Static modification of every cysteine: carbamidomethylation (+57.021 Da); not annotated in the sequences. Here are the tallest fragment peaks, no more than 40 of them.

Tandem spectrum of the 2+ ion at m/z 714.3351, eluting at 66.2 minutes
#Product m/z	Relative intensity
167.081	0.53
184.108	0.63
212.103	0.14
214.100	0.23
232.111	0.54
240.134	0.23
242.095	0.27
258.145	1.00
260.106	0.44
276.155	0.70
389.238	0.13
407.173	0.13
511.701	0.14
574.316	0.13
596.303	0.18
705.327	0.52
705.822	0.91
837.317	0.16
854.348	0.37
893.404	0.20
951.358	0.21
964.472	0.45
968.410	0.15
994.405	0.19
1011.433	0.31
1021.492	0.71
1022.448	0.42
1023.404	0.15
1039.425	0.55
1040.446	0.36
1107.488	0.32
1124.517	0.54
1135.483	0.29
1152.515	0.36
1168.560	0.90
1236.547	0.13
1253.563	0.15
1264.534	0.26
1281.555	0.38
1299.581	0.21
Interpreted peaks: [(258.15, "y2-18"), (705.82, "p-17^2"), (1168.56, "y11"), (1021.49, "y10"), (276.16, "y2"), (1039.43, "b10"), (1124.52, "a11"), (232.11, "a2"), (705.33, "p-18^2"), (964.47, "y9"), (260.11, "b2"), (1281.56, "b12"), (854.35, "b8"), (1152.52, "b11"), (1011.43, "a10"), (1135.48, "b11-17"), (242.10, "b2-18"), (1264.53, "b12-17"), (951.36, "b9-17"), (837.32, "b8-17"), (1253.56, "a12"), (212.10, "internal GPG"), (407.17, "b3"), (574.32, "y5"), (389.24, "y3")]
What it could be:
1) QMFGPGVDNAIEK + a sodium ion in place of a proton (+21.982 Da) (site open)	high
Observed mass: 1426.656 Da

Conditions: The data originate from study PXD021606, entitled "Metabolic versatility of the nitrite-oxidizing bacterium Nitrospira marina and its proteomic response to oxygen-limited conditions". Sample source (organism): Nitrospira marina Nb-295. Conditions of this sample: strain: Nb-295; material: cells. Proteolysis: trypsin. Note that the instrument was Q Exactive.